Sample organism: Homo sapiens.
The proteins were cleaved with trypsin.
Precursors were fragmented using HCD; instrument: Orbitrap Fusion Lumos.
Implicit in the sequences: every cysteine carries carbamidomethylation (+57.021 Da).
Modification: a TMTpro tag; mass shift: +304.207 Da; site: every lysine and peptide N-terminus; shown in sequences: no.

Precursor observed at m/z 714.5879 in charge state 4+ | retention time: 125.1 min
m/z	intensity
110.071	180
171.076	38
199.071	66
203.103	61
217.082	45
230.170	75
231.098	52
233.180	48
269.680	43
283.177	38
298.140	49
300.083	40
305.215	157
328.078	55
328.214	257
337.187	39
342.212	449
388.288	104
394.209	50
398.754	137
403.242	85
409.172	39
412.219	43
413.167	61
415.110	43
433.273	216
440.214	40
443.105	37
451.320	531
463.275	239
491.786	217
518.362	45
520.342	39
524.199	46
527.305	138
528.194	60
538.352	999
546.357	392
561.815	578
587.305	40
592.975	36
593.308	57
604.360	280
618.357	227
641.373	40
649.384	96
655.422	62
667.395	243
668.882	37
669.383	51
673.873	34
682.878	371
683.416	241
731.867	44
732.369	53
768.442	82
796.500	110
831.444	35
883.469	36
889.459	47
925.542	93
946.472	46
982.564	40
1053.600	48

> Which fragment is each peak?
451.32	y1 +K
538.35	y2 +S
269.68	y2(2+)
667.40	y3 +E
768.44	y4 +T
883.47	y5 +D
433.27	b1 +Q
546.36	b2 +L
683.42	b3 +H
342.21	b3(2+)
796.50	b4 +L
398.75	b4(2+)
925.54	b5 +E
463.28	b5(2+)
982.56	b6 +G
491.79	b6(2+)
1053.60	b7 +A
527.31	b7(2+)
731.87	b10(2+) +S(+79.97)LE
520.34	y2-H2O
649.38	y3-H2O
561.82	b8-H3PO4(2+)
618.36	b9-H3PO4(2+)
682.88	b10-H3PO4(2+)
518.36	a2
655.42	a3
199.07	int. DT-H2O
203.10	int. TE-CO
217.08	int. DT
231.10	int. TE
110.07	imm. H
305.22	tag ion
732.37	b10(2+) M+1

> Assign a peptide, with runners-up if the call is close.
QLHLEGAS(+79.97)LELS(+79.97)DDDTESK
Reliability: very strong
Also possible: none in contention

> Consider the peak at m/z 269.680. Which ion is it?
m/z 269.680 is labelled y2(2+), which refers to the last 2 residues (SK), charge 2+.

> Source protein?
Myosin-10 (MYH10, P35580), residues 1945 to 1963.

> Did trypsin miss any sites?
No missed cleavages.